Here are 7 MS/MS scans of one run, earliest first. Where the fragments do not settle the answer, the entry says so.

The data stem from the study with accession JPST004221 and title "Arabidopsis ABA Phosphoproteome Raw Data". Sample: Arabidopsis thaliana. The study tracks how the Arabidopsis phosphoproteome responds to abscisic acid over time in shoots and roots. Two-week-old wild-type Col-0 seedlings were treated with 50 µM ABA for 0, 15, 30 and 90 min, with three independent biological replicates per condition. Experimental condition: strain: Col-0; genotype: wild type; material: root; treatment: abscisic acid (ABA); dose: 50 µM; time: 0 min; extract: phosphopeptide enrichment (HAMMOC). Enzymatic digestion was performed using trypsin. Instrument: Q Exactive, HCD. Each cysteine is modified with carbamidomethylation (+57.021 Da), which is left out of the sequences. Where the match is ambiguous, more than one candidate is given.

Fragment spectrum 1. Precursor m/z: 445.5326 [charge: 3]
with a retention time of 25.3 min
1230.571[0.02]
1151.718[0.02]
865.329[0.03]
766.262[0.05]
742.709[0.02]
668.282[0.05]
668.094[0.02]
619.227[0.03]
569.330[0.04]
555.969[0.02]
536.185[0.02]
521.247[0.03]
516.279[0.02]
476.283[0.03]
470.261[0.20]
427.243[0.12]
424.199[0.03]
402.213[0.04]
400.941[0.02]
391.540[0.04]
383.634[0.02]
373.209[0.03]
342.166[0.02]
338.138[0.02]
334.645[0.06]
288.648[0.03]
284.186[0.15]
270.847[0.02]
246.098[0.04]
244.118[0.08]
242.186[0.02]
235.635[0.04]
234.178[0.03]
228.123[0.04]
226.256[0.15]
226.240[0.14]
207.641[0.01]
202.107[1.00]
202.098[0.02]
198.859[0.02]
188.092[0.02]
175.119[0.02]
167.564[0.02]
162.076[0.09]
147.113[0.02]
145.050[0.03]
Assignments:
ion	m/z
y1 +K	147.113
y3 +PE	373.209
y4 +P	470.261
y4²⁺	235.635
y5 +V	569.330
b6	619.227
b7 +M[+15.9949]	766.262
b7²⁺	383.634
b8 +V	865.329
b6-H3PO4	521.247
b7-H3PO4	668.282
b7-H3PO4²⁺	334.645
prec-CH4SO³⁺	424.199
Rank 1: SVHGS[+79.9663]AM[+15.9949]VPPEK - 60% or S[+79.9663]VHGSAM[+15.9949]VPPEK - 30%
The doubt is over which residue is modified.
Measured neutral mass: 1333.576 Da

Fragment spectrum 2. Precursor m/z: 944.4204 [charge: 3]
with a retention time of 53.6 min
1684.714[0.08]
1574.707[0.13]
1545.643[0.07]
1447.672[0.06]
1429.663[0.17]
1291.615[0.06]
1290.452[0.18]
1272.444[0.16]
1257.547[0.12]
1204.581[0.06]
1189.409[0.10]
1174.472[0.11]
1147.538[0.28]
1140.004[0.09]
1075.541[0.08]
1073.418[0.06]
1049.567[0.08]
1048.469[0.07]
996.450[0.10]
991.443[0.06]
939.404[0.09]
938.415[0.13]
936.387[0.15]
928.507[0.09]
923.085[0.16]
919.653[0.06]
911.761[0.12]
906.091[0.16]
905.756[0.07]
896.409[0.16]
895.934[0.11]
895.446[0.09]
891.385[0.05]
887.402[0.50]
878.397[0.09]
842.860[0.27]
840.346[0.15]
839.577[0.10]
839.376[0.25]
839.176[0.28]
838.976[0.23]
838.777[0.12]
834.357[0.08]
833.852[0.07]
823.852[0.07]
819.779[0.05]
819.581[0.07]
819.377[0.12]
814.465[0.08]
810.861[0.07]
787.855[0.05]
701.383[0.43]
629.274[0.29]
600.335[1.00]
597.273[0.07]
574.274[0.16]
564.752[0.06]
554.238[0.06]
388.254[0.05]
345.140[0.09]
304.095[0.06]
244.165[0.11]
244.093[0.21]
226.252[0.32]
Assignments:
ion	m/z
y2 +PK	244.165
y8	840.346
y11 +PPI	1147.538
y11²⁺	574.274
y15	1574.707
y15²⁺	787.855
b2 +[+42.0106]-M[+15.9949]N	304.095
b4 +LH	554.238
b9	991.443
b10²⁺ +H	564.752
b11 +E	1257.547
b11²⁺	629.274
b15	1684.714
b15²⁺	842.860
b16²⁺ +P	891.385
b18²⁺ +PI	996.450
y11-H3PO4	1049.567
b15-H2O²⁺	833.852
prec-H3PO4³⁺	911.761
prec-CH4SO³⁺	923.085
prec-H2O³⁺	938.415
b15-H2O²⁺ M+1	834.357
Rank 1: [+42.0106]-M[+15.9949]NLHGVSGHHEPNSEPPIPTGSSS[+79.9663]PK - 50% or [+42.0106]-M[+15.9949]NLHGVSGHHEPNSEPPIPTGSS[+79.9663]SPK - 20% or [+42.0106]-M[+15.9949]NLHGVSGHHEPNSEPPIPTGS[+79.9663]SSPK - 15% or [+42.0106]-M[+15.9949]NLHGVSGHHEPNSEPPIPT[+79.9663]GSSSPK - 5%
The doubt is over which residue is modified.
Measured neutral mass: 2830.239 Da

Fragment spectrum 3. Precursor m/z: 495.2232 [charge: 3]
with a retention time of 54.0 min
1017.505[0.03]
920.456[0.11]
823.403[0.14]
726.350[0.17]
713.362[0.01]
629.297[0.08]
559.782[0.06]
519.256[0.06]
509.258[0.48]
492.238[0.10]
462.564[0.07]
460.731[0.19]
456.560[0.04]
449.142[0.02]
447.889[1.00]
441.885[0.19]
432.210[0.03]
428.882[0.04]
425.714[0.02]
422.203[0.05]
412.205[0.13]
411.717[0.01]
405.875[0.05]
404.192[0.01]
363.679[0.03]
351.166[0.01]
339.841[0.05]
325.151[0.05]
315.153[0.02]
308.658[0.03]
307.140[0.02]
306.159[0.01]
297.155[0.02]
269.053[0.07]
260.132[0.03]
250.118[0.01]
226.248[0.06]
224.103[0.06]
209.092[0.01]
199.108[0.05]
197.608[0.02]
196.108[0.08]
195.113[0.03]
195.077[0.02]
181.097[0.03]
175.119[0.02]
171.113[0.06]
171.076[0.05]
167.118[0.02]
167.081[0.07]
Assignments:
ion	m/z
y1 +R	175.119
y2 +M	306.159
y3 +W	492.238
y4 +H	629.297
y4²⁺	315.153
y5 +P	726.350
y5²⁺	363.679
y6 +P	823.403
y6²⁺	412.205
y7 +P	920.456
y7²⁺	460.731
y8 +P	1017.505
y8²⁺	509.258
y9²⁺ +T	559.782
y10³⁺ +P	405.875
b2 +TS[+79.9663]	269.053
b2-H3PO4	171.076
b4-H2O	449.142
prec-H3PO4³⁺	462.564
internal PP-CO	167.118
internal PT-CO	171.113
internal PT-H2O	181.097
internal PP	195.113
internal PT	199.108
Rank 1: TS[+79.9663]PTPPPPHWMR - 85% or T[+79.9663]SPTPPPPHWMR - 10%
The doubt is over which residue is modified.
Chemical formula: C64H95N18O19PS; Calculated monoisotopic mass: 1482.6479 Da; Bond coverage: 10 of 11; Measured neutral mass: 1482.648 Da

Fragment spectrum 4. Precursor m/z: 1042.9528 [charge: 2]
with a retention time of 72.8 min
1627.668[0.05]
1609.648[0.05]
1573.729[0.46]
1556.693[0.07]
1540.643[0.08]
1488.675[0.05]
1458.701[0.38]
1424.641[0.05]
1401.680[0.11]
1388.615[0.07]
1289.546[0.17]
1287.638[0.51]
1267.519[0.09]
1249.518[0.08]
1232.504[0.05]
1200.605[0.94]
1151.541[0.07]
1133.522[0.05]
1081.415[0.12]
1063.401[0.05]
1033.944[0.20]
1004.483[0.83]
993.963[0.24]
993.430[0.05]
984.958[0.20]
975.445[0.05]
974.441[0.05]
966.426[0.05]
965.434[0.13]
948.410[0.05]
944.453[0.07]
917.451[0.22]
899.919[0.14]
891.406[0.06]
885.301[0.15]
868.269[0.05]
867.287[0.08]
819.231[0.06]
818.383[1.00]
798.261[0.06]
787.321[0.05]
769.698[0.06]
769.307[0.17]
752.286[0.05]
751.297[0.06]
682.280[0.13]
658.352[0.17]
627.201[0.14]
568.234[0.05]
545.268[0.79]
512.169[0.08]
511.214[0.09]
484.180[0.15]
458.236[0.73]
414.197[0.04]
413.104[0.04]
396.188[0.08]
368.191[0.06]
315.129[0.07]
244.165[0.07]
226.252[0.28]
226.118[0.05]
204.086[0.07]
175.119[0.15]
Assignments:
ion	m/z
y1 +R	175.119
y4 +PGE	458.236
y5 +S	545.268
y6 +I	658.352
y7 +C	818.383
y8 +V	917.451
y9 +S	1004.483
y11 +PV	1200.605
y12 +S	1287.638
y13 +N	1401.680
y14 +G	1458.701
y15 +D	1573.729
b4	413.104
b6 +VD	627.201
b8 +GN	798.261
b9 +S	885.301
b11 +PV	1081.415
b13 +SV	1267.519
b15 +CI	1540.643
b16 +S	1627.668
y15-NH3	1556.693
y18-H3PO4²⁺	899.919
b4-H3PO4	315.129
b5-H3PO4	414.197
b9-H3PO4	787.321
b9-H2O	867.287
b9-NH3	868.269
b11-H2O	1063.401
b13-H2O	1249.518
b16-H2O	1609.648
prec-H3PO4²⁺	993.963
prec-H2O²⁺	1033.944
Rank 1: STS[+79.9663]GVDGNSPVSVCISPGER - 80% or ST[+79.9663]SGVDGNSPVSVCISPGER - 10% or S[+79.9663]TSGVDGNSPVSVCISPGER - 10%
The doubt is over which residue is modified.
Measured neutral mass: 2083.891 Da

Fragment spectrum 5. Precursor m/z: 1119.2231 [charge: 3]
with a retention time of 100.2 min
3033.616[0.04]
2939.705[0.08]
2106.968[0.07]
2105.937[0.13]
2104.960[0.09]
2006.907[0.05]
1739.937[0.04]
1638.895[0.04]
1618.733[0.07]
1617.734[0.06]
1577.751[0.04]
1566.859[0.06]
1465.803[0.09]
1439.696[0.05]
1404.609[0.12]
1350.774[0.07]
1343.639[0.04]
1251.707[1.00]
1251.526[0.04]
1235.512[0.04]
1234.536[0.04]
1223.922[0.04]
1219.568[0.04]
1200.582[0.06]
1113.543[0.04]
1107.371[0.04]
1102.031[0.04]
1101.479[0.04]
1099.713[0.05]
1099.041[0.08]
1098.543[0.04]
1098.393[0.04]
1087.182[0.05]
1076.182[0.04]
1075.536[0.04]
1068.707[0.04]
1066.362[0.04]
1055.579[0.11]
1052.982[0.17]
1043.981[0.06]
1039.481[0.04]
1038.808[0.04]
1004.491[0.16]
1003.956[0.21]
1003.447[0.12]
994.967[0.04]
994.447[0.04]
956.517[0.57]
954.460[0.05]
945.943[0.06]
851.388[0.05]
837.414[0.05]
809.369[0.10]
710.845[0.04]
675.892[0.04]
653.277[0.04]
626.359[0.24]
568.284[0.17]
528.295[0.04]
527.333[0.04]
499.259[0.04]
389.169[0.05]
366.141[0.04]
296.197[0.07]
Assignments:
ion	m/z
y5	527.333
y10	956.517
y11 +V	1055.579
y11²⁺	528.295
y13 +PV	1251.707
y13²⁺	626.359
y14 +V	1350.774
y14²⁺	675.892
y15 +D	1465.803
y16 +T	1566.859
b4	499.259
b12²⁺	653.277
b13 +V	1404.609
b15 +NV	1617.734
b15²⁺	809.369
b18²⁺ +TAT	945.943
b19²⁺ +D	1003.447
b20 +V	2104.960
b20²⁺	1052.982
b23²⁺ +PVV	1200.582
b5-H3PO4	568.284
b10-H2O	1101.479
b14-H3PO4²⁺	710.845
b16-NH3²⁺	851.388
b19-H3PO4²⁺	954.460
b19-H2O²⁺	994.447
b20-H2O²⁺	1043.981
prec-NH3³⁺	1113.543
internal VPV	296.197
internal TATD	389.169
b19²⁺ M+1	1003.956
b15 M+1	1618.733
Rank 1: NRDLS[+79.9663]PPSTADAVNVTATDVPVVPSSSAPGVVR - 85%
Chemical formula: C139H232N41O53P; Calculated monoisotopic mass: 3354.6457 Da; Bond coverage: 11 of 32; Measured neutral mass: 3354.647 Da

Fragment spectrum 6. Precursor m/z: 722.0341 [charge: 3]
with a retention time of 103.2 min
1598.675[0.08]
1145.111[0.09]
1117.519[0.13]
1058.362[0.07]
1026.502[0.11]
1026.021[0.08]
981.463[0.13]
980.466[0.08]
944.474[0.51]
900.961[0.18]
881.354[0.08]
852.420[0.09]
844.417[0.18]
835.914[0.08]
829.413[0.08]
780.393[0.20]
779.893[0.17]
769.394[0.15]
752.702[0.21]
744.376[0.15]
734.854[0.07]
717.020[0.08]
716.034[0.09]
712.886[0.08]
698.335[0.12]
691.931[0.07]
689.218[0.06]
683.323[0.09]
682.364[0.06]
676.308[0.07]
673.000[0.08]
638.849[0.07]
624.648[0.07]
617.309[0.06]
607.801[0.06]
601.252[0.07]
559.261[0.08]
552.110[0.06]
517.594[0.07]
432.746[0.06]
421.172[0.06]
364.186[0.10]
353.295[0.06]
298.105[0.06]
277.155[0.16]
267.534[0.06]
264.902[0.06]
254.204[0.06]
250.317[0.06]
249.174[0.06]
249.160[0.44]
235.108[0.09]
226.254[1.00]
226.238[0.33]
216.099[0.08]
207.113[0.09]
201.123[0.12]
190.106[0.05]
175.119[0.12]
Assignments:
ion	m/z
y1 +R	175.119
y8	980.466
y9 +H	1117.519
y9²⁺	559.261
y13²⁺	744.376
y14²⁺ +A	779.893
y15²⁺ +E	844.417
y16²⁺ +L	900.961
y17²⁺ +S	944.474
b2 +LY	277.155
b3 +S	364.186
y15-NH3²⁺	835.914
a2	249.160
prec-H2O³⁺	716.034
internal AGS	216.099
y14²⁺ M+1	780.393
Rank 1: LYSLEAGSIIHSLCFSPNR - 99%
Chemical formula: C96H150N26O29S; Calculated monoisotopic mass: 2163.0783 Da; Bond coverage: 8 of 18; Measured neutral mass: 2163.080 Da

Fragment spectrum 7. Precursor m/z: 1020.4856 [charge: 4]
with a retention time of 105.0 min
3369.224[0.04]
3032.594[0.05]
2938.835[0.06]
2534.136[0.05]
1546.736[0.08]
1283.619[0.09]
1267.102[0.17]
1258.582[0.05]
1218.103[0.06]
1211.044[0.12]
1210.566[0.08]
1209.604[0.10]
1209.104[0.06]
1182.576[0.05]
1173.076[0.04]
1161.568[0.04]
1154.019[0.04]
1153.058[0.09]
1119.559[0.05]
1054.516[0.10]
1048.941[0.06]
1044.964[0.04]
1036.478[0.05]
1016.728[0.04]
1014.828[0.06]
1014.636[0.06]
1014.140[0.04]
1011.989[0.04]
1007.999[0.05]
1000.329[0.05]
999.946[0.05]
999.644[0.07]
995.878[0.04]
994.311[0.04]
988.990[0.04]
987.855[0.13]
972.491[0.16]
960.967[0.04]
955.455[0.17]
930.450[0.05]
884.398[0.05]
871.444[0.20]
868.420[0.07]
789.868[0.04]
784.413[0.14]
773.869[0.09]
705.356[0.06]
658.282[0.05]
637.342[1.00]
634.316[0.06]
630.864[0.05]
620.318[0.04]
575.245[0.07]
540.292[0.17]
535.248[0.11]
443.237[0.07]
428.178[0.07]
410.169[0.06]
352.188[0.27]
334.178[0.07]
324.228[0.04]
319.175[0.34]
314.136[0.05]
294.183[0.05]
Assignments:
ion	m/z
y4	443.237
y5 +P	540.292
y6 +P	637.342
y6²⁺	319.175
y7 +F	784.413
y8 +S	871.444
y9 +T	972.491
y10 +F	1119.559
y14	1546.736
y14²⁺	773.869
b17²⁺	1048.941
b19²⁺ +PI	1154.019
b20²⁺ +I	1210.566
b21²⁺ +L	1267.102
y6-NH3	620.318
y9-NH3	955.455
b17-H3PO4²⁺	999.946
b20-H3PO4²⁺	1161.568
b21-H3PO4²⁺	1218.103
b21-NH3²⁺	1258.582
internal SEP	314.136
internal PII	324.228
internal NSEP	428.178
internal PESNF	575.245
Rank 1: TSS[+79.9663]YPQQQPQLQHYNSEPIILPESNFTSFPPPGNR - 30% or TS[+79.9663]SYPQQQPQLQHYNSEPIILPESNFTSFPPPGNR - 30% or TSSYPQQQPQLQHYNS[+79.9663]EPIILPESNFTSFPPPGNR - 15% or T[+79.9663]SSYPQQQPQLQHYNSEPIILPESNFTSFPPPGNR - 10%
The doubt is over which residue is modified.
Measured neutral mass: 4077.913 Da